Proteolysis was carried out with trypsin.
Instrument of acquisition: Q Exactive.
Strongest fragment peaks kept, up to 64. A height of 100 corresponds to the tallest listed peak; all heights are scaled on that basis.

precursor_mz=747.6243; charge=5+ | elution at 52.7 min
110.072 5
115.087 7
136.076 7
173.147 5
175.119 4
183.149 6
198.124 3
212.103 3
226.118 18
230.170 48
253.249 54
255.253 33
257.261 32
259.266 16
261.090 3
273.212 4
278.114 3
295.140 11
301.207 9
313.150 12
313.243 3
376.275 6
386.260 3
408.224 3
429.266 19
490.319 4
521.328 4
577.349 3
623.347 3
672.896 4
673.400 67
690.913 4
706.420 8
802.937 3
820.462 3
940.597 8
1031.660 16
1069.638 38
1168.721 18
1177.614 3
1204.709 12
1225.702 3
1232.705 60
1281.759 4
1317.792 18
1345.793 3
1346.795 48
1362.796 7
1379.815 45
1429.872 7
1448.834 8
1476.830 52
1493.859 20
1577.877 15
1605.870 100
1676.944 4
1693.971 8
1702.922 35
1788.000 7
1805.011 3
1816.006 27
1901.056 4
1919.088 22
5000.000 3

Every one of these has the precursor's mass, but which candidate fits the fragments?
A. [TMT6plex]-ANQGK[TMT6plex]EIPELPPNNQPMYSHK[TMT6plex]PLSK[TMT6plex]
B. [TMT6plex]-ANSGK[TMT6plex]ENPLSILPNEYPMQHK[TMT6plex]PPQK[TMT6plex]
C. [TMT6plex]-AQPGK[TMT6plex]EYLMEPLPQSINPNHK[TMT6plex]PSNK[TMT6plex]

[TMT6plex]-AQPGK[TMT6plex]EYLMEPLPQSINPNHK[TMT6plex]PSNK[TMT6plex], choice C. The matched b and y ions number 2 for A, 2 for B and 20 for C.

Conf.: 0.99
Labelled peaks: b10 = 1605.87 | b8(2+) = 673.40 | b7 = 1232.71 | b9 = 1476.83 | whole tag = 230.17 | y8 = 1379.82 | b6 = 1069.64 | b11 = 1702.92 | b12 = 1816.01 | y13 = 1919.09 | y9 = 1493.86 | b2 = 429.27 | int QP = 226.12 | a8 = 1317.79 | y6 = 1168.72 | y5 = 1031.66 | a10 = 1577.88 | int PQS = 313.15 | a7 = 1204.71 | int PQS-H2O = 295.14 | b1 = 301.21 | y11 = 1693.97 | a9 = 1448.83 | int PNHK[TMT6plex] = 706.42 | b5 = 940.60 | a12 = 1788.00 | Imm-Y = 136.08 | y8-NH3 = 1362.80 | y1 = 376.28 | Imm-H = 110.07 | a1 = 273.21 | y2 = 490.32 | y11-NH3 = 1676.94 | int QP-CO = 198.12 | y12-NH3 = 1805.01 | b8 = 1345.79 | y3 = 577.35 | int ME = 261.09 | int NP = 212.10